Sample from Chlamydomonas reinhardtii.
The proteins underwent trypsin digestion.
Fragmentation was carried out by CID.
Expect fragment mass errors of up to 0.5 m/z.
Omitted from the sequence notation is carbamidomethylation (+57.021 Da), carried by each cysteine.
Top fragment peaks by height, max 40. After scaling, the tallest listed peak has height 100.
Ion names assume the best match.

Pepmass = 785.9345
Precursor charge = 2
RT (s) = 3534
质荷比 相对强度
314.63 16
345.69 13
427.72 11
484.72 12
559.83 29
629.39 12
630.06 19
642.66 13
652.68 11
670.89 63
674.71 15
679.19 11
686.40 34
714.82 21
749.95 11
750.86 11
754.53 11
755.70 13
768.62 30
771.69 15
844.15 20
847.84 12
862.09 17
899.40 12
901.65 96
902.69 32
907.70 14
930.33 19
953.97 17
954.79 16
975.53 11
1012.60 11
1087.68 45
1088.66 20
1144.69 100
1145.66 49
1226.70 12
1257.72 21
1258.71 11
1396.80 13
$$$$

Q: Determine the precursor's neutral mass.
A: The calculation (m/z − 1.00728) × 2 returns 1569.854 Da.

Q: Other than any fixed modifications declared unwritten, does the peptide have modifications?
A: No, none to report.

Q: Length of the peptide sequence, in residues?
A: The peptide is 14 residues long.

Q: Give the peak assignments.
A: 674.71 y6, 901.65 y8 +IN, 1087.68 y9 +W, 1144.69 y10 +G, 1257.72 y11 +L, 629.39 y11^2, 750.86 y13^2 +EI, 1012.60 b9, 1226.70 b11 +TL, 1396.80 b13 +GL, 902.69 y8+i, 1088.66 y9+i, 1145.66 y10+i, 1258.71 y11+i

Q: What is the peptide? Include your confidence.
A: AEILGWINDTLGLR
Probability correct: 99%
Alternatives: none

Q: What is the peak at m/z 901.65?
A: m/z 901.65: y8, the last 8 residues (INDTLGLR), charge 1+.

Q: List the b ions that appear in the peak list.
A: b9, b11 and b13.

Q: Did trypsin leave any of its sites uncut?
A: No site was missed.